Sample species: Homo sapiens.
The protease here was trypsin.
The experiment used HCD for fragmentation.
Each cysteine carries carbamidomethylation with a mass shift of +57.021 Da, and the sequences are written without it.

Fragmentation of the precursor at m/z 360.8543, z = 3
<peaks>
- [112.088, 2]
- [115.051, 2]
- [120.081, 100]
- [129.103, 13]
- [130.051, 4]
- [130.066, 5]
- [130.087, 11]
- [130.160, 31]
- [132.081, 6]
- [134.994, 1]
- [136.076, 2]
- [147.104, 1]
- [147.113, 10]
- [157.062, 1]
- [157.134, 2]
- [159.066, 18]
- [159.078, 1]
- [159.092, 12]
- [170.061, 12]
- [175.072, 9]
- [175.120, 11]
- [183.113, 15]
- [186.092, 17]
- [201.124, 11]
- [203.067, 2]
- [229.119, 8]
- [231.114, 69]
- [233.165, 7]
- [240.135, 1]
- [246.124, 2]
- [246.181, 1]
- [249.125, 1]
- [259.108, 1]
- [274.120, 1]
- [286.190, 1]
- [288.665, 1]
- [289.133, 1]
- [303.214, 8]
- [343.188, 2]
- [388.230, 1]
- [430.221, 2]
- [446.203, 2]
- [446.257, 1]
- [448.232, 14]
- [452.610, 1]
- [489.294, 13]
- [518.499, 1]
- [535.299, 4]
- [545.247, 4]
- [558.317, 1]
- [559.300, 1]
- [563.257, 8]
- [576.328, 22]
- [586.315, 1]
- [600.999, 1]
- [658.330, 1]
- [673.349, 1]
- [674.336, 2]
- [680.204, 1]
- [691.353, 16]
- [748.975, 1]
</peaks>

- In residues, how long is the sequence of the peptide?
  Number of residues: 8.

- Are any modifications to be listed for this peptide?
  No, there is none to report.

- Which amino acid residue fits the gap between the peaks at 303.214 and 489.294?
  That is a gap of 186.080, so it matches tryptophan (W) (residue mass 186.079).

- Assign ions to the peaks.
  112.088 is imm(R-NH3); 120.081 is imm(F); 129.103 is y1-H2O; 130.087 is y1-NH3; 147.113 is y1; 159.092 is imm(W); 175.072 is int DS-CO; 201.124 is int LD-CO; 203.067 is int DS; 229.119 is int LD; 246.124 is int SW-CO; 249.125 is a2; 259.108 is b2-H2O; 274.120 is int SW; 286.190 is y2-NH3; 288.665 is y4++; 303.214 is y2; 343.188 is int WR; 430.221 is int SWR; 489.294 is y3; 545.247 is int DSWR; 558.317 is y4-H2O; 559.300 is y4-NH3; 576.328 is y4; 673.349 is y5-H2O; 691.353 is y5

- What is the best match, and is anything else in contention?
  EFLDSWRK
Match confidence: firm
Not ruled out: none found

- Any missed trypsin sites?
  Cleavage did not occur after R7; the total is 1.

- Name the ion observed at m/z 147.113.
  The peak at m/z 147.113 is assigned to y1, which represents the last residue (K), charge 1+.

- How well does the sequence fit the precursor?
  Error +1.0 ppm vs. calculated m/z 360.8539.

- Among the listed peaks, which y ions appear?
  y1, y2, y3, y4 and y5.